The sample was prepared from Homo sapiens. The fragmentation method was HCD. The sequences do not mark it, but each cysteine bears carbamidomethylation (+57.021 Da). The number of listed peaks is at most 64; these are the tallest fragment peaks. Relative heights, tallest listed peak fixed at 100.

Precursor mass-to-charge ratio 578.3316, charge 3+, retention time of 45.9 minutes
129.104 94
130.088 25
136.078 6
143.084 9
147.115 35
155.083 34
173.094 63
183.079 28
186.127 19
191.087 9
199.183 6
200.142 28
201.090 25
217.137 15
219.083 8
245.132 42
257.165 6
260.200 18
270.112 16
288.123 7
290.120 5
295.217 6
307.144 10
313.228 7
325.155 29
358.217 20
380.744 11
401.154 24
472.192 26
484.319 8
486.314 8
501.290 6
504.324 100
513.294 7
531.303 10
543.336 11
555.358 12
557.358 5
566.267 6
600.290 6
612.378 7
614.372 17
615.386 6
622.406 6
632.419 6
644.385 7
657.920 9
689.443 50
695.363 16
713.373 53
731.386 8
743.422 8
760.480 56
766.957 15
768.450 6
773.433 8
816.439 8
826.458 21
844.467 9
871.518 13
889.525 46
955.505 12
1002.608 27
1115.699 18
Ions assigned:
y1 +K	147.115
y2 +I	260.200
y4 +PF	504.324
y5 +K	632.419
y6 +G	689.443
y7 +A	760.480
y7^2	380.744
y8 +E	889.525
y9 +L	1002.608
y10 +L	1115.699
b6	731.386
y1-H2O	129.104
y1-NH3	130.088
y4-H2O	486.314
y8-H2O	871.518
b5-H2O	600.290
b8-H2O	955.505
AA internal	143.084
EA-CO internal	173.094
EA-H2O internal	183.079
GK internal	186.127
EA internal	201.090
PF-CO internal	217.137
PF internal	245.132
AGK internal	257.165
PFI internal	358.217
Y immonium	136.078
Putative peptide: (+42.01)-YNAARLLEAGKPFIK (near certain)
Modified residues: acetylation on the N-terminus
Protein match: Short/branched chain specific acyl-CoA dehydrogenase, mitochondrial (ACADSB, P45954)
Residues: 351-365
Order not fixed by the main ion series: Y1-R5, P12-F13